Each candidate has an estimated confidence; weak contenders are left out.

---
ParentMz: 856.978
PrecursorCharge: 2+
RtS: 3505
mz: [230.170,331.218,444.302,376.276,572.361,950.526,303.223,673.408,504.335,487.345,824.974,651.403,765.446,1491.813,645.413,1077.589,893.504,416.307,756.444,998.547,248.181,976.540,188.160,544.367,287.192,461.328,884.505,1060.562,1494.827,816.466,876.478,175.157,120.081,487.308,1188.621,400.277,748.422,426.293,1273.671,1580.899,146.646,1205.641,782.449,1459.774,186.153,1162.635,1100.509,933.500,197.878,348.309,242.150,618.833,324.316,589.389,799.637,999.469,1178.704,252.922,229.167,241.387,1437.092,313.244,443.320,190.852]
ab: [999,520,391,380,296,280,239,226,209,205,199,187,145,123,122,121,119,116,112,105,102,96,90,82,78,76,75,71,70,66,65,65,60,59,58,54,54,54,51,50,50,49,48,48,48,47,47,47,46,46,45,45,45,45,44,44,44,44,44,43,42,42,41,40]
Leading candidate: (tmt)-TLQTM(ox)QNFQK(tmt) [0.99]
PTMs: a TMT 6/10/11-plex tag on the N-terminus, oxidation on M5 and a TMT 6/10/11-plex tag on K10; Calculated mass: 1711.9333 Da; Matched intensity: 68%; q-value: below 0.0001
Peak identities: 230.170: cleaved tag, 331.218: b1+, 444.302: b2+, 376.276: y1+, 572.361: b3+, 303.223: a1+, 673.408: b4+, 504.335: y2+, 824.974: parent-CH4SO++, 651.403: y3+, 765.446: y4+, 645.413: a4+, 1077.589: y7-CH4SO+, 893.504: y5+, 416.307: a2+, 756.444: b5-CH4SO+, 998.547: b7-CH4SO+, 976.540: y6-CH4SO+, 544.367: a3+, 884.505: b6-CH4SO+, 876.478: y5-NH3+, 120.081: imm. F, 487.308: y2-NH3+, 748.422: y4-NH3+, 426.293: b2-H2O+, 1273.671: b9-CH4SO+, 1205.641: y8-CH4SO+, 242.150: int LQ

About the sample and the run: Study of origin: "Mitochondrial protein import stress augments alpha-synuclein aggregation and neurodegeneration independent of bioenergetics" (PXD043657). The sample was obtained from Mus musculus. Mouse model of Parkinson disease expressing A53T alpha-synuclein was compared with the same model carrying a mild mitochondrial protein import clogger (Ant1 mutant). Detergent-insoluble fractions of spinal cord were analysed by TMT proteomics to find co-aggregating mitochondrial proteins. The sample: material: spinal cord, Triton X-100 insoluble fraction; extract: 0.5% Triton X-100 insoluble fraction. The proteins were cleaved with trypsin. The measurements were made on Orbitrap Fusion Lumos.